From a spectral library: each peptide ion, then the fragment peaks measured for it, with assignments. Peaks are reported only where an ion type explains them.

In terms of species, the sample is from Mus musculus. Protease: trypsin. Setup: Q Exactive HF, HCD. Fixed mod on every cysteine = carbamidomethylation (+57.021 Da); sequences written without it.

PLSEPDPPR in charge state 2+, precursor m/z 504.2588
MZ:175.118; i:342; ion:y1 | MZ:183.148; i:493; ion:a2 | MZ:211.143; i:171; ion:b2 | MZ:298.175; i:80; ion:b3 |
MZ:369.223; i:999; ion:y3 | MZ:427.217; i:63; ion:b4 | MZ:581.300; i:120; ion:y5 | MZ:797.376; i:279; ion:y7 |
MZ:910.459; i:108; ion:y8
How sure: almost certain, 99%

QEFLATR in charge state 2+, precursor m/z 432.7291
MZ:120.080; i:999; ion:F immonium | MZ:158.092; i:101; ion:y1-NH3 | MZ:175.118; i:457; ion:y1 | MZ:230.112; i:111; ion:a2 |
MZ:240.096; i:184; ion:b2-H2O | MZ:241.081; i:92; ion:b2-NH3 | MZ:276.165; i:144; ion:y2 | MZ:347.202; i:586; ion:y3 |
MZ:423.725; i:413; ion:precursor-H2O 2+ | MZ:460.286; i:392; ion:y4 | MZ:607.354; i:564; ion:y5 | MZ:736.397; i:89; ion:y6
How sure: almost certain, 99%